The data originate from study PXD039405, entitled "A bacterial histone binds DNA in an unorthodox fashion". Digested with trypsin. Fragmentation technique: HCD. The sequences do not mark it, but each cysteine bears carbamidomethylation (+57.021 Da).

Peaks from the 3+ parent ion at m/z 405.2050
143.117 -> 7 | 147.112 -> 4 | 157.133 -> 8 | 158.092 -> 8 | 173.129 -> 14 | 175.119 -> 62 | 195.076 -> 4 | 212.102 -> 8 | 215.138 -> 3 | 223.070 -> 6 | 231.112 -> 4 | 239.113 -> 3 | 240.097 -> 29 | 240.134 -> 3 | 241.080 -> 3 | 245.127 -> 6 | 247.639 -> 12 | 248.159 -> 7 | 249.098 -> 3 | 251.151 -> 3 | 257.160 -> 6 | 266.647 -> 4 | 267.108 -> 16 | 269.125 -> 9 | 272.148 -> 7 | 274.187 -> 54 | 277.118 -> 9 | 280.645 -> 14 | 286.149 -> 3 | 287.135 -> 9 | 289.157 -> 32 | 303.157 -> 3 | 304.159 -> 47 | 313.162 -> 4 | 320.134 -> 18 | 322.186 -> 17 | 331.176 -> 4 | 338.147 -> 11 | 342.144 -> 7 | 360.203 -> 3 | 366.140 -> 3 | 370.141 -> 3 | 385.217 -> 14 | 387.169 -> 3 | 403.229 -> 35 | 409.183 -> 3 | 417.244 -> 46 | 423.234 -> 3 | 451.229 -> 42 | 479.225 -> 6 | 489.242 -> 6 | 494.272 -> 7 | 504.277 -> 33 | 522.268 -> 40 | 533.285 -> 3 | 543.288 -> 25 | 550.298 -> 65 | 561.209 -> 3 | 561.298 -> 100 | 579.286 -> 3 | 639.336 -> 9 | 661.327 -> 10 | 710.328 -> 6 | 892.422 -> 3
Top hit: AIHEAMGSLER (very high, 99%)
Formula: C50H84N16O17S
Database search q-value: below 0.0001
Order not fixed by the main ion series: A1-H3
Peaks accounted for:
175.119	y1
304.159	y2
417.244	y3
504.277	y4
561.298	y5
892.422	y8
322.186	b3
451.229	b4
522.268	b5
710.328	b7
158.092	y1-NH3
286.149	y2-H2O
287.135	y2-NH3
543.288	y5-H2O
272.148	y5-H2O++
157.133	a2
423.234	a4
494.272	a5
239.113	internal HE-CO
249.098	internal HE-H2O
251.151	internal IH
267.108	internal HE
320.134	internal HEA-H2O
338.147	internal HEA